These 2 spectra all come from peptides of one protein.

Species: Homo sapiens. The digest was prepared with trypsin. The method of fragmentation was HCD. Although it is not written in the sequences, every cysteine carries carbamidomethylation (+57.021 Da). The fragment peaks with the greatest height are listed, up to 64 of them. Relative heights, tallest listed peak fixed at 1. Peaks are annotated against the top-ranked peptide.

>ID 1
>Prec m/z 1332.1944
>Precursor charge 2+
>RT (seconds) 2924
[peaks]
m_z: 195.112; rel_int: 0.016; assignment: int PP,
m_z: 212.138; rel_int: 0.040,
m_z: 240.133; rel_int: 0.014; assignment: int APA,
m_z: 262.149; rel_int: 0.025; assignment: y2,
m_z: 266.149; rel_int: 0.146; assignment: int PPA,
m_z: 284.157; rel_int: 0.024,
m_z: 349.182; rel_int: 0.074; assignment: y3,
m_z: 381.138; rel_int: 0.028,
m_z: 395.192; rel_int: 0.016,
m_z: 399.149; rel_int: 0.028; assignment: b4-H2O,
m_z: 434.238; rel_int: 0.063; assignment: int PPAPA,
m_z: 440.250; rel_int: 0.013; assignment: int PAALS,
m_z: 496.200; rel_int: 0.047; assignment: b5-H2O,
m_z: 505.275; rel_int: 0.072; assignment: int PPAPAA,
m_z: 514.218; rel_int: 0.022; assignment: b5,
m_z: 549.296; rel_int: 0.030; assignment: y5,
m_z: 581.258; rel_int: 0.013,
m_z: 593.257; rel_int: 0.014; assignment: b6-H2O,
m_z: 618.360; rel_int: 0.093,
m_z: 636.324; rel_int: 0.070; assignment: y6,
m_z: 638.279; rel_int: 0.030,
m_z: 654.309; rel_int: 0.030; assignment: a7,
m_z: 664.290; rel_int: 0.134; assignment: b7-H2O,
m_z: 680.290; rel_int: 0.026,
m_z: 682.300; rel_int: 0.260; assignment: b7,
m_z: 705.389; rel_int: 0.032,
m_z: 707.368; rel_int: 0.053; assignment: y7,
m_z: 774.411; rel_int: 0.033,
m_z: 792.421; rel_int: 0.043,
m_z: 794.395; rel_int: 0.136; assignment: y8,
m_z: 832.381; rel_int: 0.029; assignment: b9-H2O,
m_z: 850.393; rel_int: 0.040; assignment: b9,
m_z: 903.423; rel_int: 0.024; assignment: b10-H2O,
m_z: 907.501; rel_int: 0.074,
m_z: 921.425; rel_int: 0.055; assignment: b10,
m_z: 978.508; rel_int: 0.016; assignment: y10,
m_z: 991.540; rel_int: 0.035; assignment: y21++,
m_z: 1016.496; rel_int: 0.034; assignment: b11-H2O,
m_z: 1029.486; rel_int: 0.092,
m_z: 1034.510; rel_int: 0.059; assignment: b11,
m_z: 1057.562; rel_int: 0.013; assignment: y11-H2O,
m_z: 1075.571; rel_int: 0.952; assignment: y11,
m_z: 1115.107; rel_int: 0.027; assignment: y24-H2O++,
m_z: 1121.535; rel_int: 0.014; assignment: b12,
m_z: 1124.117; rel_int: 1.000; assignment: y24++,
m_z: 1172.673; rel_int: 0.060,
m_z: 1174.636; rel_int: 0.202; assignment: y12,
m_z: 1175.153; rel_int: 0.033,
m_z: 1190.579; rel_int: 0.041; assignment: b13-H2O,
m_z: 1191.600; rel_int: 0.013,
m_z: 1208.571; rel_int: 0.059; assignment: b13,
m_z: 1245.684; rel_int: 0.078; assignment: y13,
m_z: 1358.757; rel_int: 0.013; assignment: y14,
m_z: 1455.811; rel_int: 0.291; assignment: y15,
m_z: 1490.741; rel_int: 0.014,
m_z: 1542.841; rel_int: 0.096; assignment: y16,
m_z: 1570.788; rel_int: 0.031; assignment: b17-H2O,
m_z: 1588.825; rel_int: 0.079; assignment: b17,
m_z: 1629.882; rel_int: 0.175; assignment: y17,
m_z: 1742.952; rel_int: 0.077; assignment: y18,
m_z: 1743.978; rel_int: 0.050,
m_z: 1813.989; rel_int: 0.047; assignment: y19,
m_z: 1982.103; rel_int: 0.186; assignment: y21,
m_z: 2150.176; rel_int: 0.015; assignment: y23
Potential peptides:
1. EGETPPAPAALSSPLAVPALSASSLSSR (prob. 99%)

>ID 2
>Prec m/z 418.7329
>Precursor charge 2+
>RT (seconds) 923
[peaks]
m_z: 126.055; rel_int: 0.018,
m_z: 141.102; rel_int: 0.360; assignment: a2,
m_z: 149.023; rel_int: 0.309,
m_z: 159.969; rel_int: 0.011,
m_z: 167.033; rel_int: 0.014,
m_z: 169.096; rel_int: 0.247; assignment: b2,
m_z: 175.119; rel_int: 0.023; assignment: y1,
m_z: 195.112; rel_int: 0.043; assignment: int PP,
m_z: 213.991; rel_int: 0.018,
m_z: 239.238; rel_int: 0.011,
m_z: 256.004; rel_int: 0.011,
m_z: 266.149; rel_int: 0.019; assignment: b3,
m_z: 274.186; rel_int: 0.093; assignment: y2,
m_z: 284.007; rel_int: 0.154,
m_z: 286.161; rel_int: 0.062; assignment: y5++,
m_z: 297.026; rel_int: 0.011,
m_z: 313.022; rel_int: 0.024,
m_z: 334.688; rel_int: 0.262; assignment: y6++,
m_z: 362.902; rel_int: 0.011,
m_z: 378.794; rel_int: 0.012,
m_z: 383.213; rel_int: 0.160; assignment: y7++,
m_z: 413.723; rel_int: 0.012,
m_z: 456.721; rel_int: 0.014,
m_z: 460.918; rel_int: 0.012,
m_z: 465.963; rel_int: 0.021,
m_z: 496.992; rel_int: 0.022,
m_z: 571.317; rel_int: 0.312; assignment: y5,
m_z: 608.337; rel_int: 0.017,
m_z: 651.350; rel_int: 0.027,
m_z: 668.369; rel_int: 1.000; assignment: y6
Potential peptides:
1. APPPAEVR (prob. 98%)

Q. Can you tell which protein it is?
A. Zinc finger protein 692 (ZNF692, Q9BU19).

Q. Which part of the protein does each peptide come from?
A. EGETPPAPAALSSPLAVPALSASSLSSR (239-266), APPPAEVR (267-274).

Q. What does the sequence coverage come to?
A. The peptides cover 36 of the 519 residues, i.e. 7%.